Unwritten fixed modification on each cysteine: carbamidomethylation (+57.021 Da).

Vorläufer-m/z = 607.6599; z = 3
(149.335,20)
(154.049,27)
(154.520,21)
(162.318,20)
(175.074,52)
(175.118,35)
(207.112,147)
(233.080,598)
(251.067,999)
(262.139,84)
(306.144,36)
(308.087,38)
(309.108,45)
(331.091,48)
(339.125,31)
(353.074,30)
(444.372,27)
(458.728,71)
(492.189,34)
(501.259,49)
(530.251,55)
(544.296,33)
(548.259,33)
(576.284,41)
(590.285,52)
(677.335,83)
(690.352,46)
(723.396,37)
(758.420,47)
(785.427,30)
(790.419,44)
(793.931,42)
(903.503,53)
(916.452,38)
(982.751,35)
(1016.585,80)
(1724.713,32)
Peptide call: YAAATNGGVLLITHYTR
Reliability: 99%
Modifications: none
Monoisotopic mass: 1819.9581 Da
Mass error: -0.1 ppm
Explained intensity: 20%
Bond coverage: 8 of 16
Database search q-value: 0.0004
Source protein: FeS assembly ATPase SufC (sufC, A0QX01)
Location: 195-211
Protein's organism: Mycolicibacterium smegmatis
Measured neutral mass: 1819.958 Da
Order taken from the database: Y1-A2, A4-V9, H14-T16
What each peak is:
(149.335,20) ?
(154.049,27) ?
(154.520,21) ?
(162.318,20) ?
(175.074,52) ?
(175.118,35) y1
(207.112,147) a2
(233.080,598) ?
(251.067,999) ?
(262.139,84) ?
(306.144,36) b3
(308.087,38) ?
(309.108,45) ?
(331.091,48) ?
(339.125,31) ?
(353.074,30) ?
(444.372,27) ?
(458.728,71) ?
(492.189,34) ?
(501.259,49) ?
(530.251,55) ?
(544.296,33) ?
(548.259,33) ?
(576.284,41) y4
(590.285,52) ?
(677.335,83) y5
(690.352,46) ?
(723.396,37) ?
(758.420,47) y14^2
(785.427,30) y15-NH3^2
(790.419,44) y6
(793.931,42) y15^2
(903.503,53) y7
(916.452,38) ?
(982.751,35) ?
(1016.585,80) y8
(1724.713,32) ?

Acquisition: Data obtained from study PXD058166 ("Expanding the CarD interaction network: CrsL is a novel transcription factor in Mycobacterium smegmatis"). organism=Mycolicibacterium smegmatis. Sample conditions: material: cells; genotype: CarD-FLAG; treatment: anhydrotetracycline induction; dose: 1 ng/mL anhydrotetracycline; time: stationary phase (24 h); medium: Middlebrook 7H9 with 0.2% glycerol and 0.05% Tween 80; extract: anti-FLAG immunoprecipitation eluate. Enzyme used for proteolysis: trypsin. The peptide ions were fragmented by HCD; the mass spectrometer was Orbitrap Fusion Lumos.